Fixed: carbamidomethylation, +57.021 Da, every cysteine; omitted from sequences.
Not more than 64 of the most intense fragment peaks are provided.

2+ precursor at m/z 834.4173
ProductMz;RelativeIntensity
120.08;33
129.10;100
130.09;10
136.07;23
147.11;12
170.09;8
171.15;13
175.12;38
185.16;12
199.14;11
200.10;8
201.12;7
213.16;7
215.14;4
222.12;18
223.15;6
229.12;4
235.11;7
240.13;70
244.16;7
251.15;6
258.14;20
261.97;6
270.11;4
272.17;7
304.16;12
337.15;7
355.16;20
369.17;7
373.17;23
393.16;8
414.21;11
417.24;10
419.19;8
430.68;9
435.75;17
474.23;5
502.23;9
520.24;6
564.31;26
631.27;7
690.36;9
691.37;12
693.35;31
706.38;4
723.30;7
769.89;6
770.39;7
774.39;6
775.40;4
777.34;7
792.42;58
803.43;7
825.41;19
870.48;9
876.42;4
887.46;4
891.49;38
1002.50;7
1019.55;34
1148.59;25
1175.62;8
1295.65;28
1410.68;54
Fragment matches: y1+ at 175.12 | y2+ at 304.16 | y3+ at 417.24 | y4+ at 564.31 | y5+ at 693.35 | y6+ at 792.42 | y7+ at 891.49 | y8+ at 1019.55 | y9+ at 1148.59 | y10+ at 1295.65 | y11+ at 1410.68 | y12++ at 769.89 | b2+ at 258.14 | b3+ at 373.17 | b4+ at 520.24 | b6+ at 777.34 | y6-NH3+ at 775.40 | b2-H2O+ at 240.13 | b3-H2O+ at 355.16 | b4-H2O+ at 502.23 | b5-H2O+ at 631.27 | precursor-H2O++ at 825.41 | internal VV-CO at 171.15 | internal VV at 199.14 | internal VE-CO at 201.12 | internal VE at 229.12 | immonium F at 120.08 | y12++ 13C at 770.39
Shortlist:
1. EKDFEQVVEFIER, 99%
Precursor error: -0.1 ppm
Matched intensity: 61%
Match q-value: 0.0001
Observed mass: 1666.820 Da

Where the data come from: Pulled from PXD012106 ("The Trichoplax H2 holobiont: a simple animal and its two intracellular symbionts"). The biological source of the sample is Trichoplax sp. H2. Conditions of this sample: material: whole animals. Protease used: trypsin. Spectra from Q Exactive, fragmentation method HCD.